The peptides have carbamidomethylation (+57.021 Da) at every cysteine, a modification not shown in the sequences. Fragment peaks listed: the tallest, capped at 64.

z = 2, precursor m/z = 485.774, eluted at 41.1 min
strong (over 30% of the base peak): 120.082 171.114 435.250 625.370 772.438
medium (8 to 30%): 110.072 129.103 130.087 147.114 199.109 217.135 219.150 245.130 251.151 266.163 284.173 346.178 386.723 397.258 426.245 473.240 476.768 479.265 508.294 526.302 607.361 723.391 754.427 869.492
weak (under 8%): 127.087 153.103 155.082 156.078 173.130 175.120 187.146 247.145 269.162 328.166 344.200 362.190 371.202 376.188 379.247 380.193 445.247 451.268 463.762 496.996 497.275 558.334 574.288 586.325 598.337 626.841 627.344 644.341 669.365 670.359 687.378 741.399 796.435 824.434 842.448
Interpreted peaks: y1+ +K 147.114; y2+ +H 284.173; y3+ +L 397.258; y4+ +E 526.302; y5+ +V 625.370; y6+ +F 772.438; y6++ 386.723; y7+ +P 869.492; y7++ 435.250; b2+ +TP 199.109; b3+ +F 346.178; b4+ +V 445.247; b5+ +E 574.288; b6+ +L 687.378; b7+ +H 824.434; y1-H2O+ 129.103; y1-NH3+ 130.087; y2-H2O+ 266.163; y3-H2O+ 379.247; y4-H2O+ 508.294; y5-H2O+ 607.361; y6-H2O+ 754.427; y7-H2O++ 426.245; b3-H2O+ 328.166; b6-H2O+ 669.365; a2+ 171.114; a7+ 796.435; precursor-H2O++ 476.768; int PF-CO 217.135; int FV-CO 219.150; int PF 245.130; int FV 247.145; int LH 251.151; int PFV 344.200; int FVE 376.188; int ELH 380.193; int PFVE 473.240; int VELH 479.265; int PFVEL 586.325; int PFVELH 723.391; immonium H 110.072; immonium F 120.082
Peptide candidates:
  TPFVELHK [near certain, 99%]
Formula: C46H71N11O12
Protein: Isopentenyl-diphosphate delta-isomerase 2 (IDI2, Q9BXS1)
Protein positions: 216-223
Precursor neutral mass: 969.533 Da

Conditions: Organism(s): Homo sapiens. The fragments were produced by HCD.